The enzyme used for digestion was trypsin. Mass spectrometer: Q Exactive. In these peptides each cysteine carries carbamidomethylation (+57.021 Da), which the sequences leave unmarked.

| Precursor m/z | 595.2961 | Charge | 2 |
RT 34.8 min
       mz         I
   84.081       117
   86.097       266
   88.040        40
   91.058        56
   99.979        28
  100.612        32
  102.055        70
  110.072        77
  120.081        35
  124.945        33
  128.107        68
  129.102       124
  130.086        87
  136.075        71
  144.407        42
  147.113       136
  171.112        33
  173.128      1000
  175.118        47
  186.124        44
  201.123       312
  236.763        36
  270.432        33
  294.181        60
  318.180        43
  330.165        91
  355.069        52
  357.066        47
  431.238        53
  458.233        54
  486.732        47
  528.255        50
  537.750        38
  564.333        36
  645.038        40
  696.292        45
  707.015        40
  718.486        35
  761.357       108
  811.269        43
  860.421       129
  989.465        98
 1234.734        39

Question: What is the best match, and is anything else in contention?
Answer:
1) SIEVDTNHFK, 0.99

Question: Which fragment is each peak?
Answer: 84.081 immonium K-NH3, 86.097 immonium L/I, 88.040 immonium D, 102.055 immonium E, 110.072 immonium H, 120.081 immonium F, 129.102 y1-H2O, 130.086 y1-NH3, 147.113 y1, 173.128 a2, 201.123 b2, 294.181 y2, 330.165 b3, 431.238 y3, 528.255 y4-NH3, 761.357 y6, 860.421 y7, 989.465 y8

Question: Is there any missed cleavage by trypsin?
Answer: No, none.

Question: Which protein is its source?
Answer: Allantoate amidinohydrolase (allc, A0A671TY32), residues 275 to 284 (shared; other genes: 1).